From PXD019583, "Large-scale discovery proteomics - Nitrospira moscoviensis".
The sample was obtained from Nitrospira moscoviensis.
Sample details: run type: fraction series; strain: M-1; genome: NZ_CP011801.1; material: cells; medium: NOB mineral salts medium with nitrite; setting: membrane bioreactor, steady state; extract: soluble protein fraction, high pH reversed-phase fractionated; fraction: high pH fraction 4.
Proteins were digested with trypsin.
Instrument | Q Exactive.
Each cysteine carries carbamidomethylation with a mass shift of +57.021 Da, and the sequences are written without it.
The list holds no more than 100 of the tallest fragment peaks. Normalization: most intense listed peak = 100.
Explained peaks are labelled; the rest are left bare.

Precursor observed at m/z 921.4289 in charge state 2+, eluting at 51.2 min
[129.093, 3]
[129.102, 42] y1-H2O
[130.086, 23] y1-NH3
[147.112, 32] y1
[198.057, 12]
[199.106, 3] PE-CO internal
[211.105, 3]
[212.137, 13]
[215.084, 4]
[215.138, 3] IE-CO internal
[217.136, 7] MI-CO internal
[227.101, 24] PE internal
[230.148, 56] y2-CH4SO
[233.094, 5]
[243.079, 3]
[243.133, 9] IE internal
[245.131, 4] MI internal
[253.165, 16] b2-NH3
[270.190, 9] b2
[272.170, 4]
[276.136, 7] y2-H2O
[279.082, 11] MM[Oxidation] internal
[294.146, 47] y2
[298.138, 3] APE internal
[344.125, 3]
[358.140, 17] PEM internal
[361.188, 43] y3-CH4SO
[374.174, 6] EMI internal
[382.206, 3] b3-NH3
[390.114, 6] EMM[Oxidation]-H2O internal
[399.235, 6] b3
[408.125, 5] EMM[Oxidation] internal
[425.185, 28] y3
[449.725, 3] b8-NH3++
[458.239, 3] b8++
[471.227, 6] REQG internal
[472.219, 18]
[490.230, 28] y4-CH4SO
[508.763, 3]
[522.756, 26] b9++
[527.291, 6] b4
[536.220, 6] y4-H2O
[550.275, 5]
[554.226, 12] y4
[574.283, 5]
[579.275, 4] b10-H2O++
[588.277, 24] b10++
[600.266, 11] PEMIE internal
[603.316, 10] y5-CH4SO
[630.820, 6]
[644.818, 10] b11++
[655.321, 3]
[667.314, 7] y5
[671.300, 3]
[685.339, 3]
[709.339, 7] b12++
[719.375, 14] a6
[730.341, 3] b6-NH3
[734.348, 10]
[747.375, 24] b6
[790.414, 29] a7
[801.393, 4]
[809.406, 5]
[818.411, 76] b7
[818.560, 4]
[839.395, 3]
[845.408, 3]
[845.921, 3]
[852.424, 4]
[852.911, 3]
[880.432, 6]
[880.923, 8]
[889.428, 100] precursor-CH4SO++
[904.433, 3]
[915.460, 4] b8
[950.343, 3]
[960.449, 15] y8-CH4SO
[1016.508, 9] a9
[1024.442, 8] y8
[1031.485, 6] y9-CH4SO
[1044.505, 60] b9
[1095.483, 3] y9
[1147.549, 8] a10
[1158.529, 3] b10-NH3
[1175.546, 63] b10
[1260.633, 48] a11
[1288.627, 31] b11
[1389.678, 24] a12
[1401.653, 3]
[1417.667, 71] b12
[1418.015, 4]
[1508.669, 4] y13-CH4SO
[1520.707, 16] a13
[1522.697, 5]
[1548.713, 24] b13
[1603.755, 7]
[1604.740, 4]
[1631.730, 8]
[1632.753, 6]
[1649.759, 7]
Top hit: LREQGYAPEMIEMM[Oxidation]K (99%)
Elemental formula: C78H128N20O25S3
Monoisotopic mass: 1840.8522 Da
Intensity explained: 86%
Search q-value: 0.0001
Observed mass: 1840.843 Da